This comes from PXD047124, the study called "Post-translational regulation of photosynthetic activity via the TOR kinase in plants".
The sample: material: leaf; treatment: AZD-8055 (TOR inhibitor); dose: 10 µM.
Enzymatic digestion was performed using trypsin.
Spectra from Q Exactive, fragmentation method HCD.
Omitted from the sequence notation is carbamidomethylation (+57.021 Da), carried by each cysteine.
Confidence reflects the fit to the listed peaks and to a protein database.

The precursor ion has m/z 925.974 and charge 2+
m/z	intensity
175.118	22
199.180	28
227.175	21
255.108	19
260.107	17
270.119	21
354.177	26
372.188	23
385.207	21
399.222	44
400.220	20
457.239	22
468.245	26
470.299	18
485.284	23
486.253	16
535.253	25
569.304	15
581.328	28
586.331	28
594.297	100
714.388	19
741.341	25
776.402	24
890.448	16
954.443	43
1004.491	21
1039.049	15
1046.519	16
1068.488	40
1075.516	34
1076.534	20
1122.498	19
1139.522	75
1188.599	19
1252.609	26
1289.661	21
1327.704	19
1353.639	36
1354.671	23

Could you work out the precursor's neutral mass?
1849.933 Da, found by subtracting 1.00728 from the m/z and multiplying the difference by 2.

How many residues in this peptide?
The peptide has 18 residues.

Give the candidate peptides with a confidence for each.
LLGDVTIANGGVM(+15.99)PNIHN (99%)

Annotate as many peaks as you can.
{"594.297": "y5", "1139.522": "y11", "399.222": "b4", "954.443": "y9", "1068.488": "y10", "199.180": "a2", "581.328": "b6-H2O", "1252.609": "y12", "776.402": "y7-CH4SO", "270.119": "y2", "1004.491": "y10-CH4SO", "227.175": "b2", "1289.661": "y13-CH4SO", "385.207": "internal-LGDV", "400.220": "internal-TIAN", "1122.498": "y11-NH3", "890.448": "y9-CH4SO"}

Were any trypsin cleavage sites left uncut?
None were missed.